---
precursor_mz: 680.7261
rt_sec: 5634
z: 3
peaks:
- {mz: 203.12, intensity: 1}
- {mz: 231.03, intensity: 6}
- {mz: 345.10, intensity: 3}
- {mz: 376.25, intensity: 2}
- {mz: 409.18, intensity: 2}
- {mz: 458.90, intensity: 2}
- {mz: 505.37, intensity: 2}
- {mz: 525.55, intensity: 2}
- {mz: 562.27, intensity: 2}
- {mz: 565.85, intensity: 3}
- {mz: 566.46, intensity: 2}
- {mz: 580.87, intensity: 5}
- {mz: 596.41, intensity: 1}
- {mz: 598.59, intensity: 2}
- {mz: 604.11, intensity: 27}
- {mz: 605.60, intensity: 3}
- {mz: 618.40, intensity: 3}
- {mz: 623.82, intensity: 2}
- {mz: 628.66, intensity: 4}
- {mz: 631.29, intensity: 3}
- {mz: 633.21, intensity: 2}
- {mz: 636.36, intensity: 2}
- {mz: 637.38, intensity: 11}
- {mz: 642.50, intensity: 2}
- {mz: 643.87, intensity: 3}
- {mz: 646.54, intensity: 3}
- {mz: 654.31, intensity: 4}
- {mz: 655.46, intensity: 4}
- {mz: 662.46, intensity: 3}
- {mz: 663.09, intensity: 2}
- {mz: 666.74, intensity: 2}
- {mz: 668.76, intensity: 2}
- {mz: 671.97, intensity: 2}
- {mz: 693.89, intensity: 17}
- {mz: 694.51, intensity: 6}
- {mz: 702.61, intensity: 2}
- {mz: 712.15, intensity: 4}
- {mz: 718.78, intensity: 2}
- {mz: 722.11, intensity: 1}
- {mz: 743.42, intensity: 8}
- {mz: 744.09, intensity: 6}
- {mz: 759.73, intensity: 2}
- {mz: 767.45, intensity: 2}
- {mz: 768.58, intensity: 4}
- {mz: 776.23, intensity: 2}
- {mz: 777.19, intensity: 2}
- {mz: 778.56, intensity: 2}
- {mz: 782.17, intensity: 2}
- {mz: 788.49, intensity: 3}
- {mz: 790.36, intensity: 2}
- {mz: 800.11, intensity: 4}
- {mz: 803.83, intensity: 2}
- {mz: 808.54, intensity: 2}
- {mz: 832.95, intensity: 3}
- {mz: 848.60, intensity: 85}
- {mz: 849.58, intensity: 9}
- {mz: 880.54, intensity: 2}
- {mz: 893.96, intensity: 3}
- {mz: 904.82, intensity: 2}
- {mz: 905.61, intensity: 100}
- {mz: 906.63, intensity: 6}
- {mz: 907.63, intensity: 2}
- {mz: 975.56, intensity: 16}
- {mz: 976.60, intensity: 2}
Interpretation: TENPLVLIDEVDK[TMT6plex]IGR
Confidence: 99%
Mods: a TMT 6/10/11-plex tag on K13
Elemental formula: C87[13C]4H155N22[15N]O29
Precursor mass error: +4.9 ppm
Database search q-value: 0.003
Species: Mus musculus
Explained peaks: 905.61 -> y14²⁺, 848.60 -> y13²⁺ or b13²⁺, 604.11 -> y14³⁺ or b11-NH3²⁺, 693.89 -> y10²⁺, 637.38 -> y9²⁺ or b6-NH3, 743.42 -> y11²⁺, 231.03 -> b2, 580.87 -> y8²⁺, 800.11 -> y12²⁺, 654.31 -> b6, 636.36 -> b6-H2O, 767.45 -> b7

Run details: The sample is from Mus musculus. Peptides were generated by digestion with trypsin. Instrument: LTQ Orbitrap Velos, CID. Fragments were measured at unit resolution, so match them within 0.5 m/z.